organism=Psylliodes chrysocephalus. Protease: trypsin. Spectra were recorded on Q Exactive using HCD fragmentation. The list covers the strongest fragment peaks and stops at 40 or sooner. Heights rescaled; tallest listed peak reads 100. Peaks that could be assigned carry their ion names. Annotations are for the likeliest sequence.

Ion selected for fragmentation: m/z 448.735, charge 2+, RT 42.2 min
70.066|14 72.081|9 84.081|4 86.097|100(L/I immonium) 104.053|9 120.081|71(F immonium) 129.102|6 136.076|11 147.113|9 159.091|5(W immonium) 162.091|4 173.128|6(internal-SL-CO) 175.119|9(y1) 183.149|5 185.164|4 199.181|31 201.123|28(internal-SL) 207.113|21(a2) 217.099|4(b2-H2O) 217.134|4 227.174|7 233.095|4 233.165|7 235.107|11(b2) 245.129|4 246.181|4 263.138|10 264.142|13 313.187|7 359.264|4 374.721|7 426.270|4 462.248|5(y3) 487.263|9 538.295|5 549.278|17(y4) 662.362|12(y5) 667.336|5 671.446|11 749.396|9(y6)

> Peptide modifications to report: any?
Nope.

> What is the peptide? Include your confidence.
* FSLSWTR (probable)
* FSISWTR (unlikely)